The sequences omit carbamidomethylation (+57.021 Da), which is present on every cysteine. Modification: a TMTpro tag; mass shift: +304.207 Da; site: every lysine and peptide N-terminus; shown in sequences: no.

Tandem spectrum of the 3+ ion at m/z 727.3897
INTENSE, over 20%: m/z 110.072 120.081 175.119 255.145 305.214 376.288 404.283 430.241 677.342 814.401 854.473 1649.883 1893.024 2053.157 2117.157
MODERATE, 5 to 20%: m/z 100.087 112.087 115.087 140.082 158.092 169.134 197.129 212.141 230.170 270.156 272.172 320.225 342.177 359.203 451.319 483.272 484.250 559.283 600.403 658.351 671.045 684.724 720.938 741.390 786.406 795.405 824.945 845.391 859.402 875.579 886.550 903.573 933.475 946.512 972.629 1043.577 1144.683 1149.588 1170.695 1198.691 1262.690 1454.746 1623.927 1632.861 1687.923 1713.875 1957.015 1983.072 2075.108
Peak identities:
ion	m/z
y1 +R	175.119
y2 +P	272.172
y3 +S	359.203
y4 +A	430.241
y5 +E	559.283
y6 +V	658.351
b1 +V	404.283
b3 +PV	600.403
b5 +FR	903.573
b8 +PM(+15.99)D	1262.690
y1-NH3	158.092
y2-NH3	255.145
y3-NH3	342.177
y7-CH4SO	741.390
y8-CH4SO	854.473
b5-NH3	886.550
b8-CH4SO	1198.691
a1	376.288
a5	875.579
imm(R-NH3)	112.087
imm(F)	120.081
cleaved tag	305.214
Top hit: VPVFRPM(+15.99)DLM(+15.99)VEASPR
Assignment confidence: 99%
Modified residues: oxidation on M7 and oxidation on M10
Theoretical neutral mass: 2179.1454 Da
Mass error: +0.8 ppm
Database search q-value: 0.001
Protein: Serine/threonine-protein phosphatase 2A 55 kDa regulatory subunit B alpha isoform (PPP2R2A, P63151)
Protein positions: 154-169
Order not fixed by the main ion series: P2-V3, F4-R5, P6-D8, L9-M10

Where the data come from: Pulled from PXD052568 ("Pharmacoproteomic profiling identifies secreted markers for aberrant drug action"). The sample was taken from Homo sapiens. The sample: strain: HepaRG. Digestion was done with trypsin.